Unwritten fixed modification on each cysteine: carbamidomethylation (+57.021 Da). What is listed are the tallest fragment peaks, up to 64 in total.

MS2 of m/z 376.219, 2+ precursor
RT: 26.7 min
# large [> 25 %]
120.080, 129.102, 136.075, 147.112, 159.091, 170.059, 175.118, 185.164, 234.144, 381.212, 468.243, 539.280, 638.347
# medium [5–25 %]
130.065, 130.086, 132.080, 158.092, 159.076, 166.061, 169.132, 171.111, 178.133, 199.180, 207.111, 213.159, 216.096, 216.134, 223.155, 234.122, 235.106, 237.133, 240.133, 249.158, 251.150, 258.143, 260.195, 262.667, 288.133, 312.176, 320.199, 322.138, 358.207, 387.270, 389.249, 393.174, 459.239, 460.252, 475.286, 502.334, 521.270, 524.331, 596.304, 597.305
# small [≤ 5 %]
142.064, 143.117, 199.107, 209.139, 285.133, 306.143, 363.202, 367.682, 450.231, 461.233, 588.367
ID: IVASFSK
Chance of being right: 99%
Runners-up: n/a
Modified residues: none | Calculated monoisotopic mass: 750.4276 Da | Intensity explained: 59% | Cleavages seen: 6 of 6 | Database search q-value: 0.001 | Protein: F-box only protein 21 (Fbxo21, Q8VDH1) | Taxon: Mus musculus | Residues the ladder does not order: none
Peak identities: 147.112 y(1) | 234.144 y(2) | 381.212 y(3) | 468.243 y(4) | 539.280 y(5) | 638.347 y(6) | 213.159 b(2) | 129.102 y(1)-H2O | 130.086 y(1)-NH3 | 216.134 y(2)-H2O | 363.202 y(3)-H2O | 450.231 y(4)-H2O | 521.270 y(5)-H2O | 185.164 a(2) | 143.117 internal-VA-CO | 159.076 internal-AS | 171.111 internal-VA | 207.111 internal-SF-CO | 235.106 internal-SF | 240.133 internal-VAS-H2O | 258.143 internal-VAS | 288.133 internal-ASF-H2O | 306.143 internal-ASF | 322.138 internal-SFS | 393.174 internal-ASFS | 120.080 Imm-F

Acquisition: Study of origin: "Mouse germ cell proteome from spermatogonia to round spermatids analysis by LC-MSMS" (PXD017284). The sample originates from Mus musculus. Sample details: material: male germ cells; fraction: fraction 5. The proteins were cleaved with trypsin. Instrument = Q Exactive HF; fragmentation = HCD.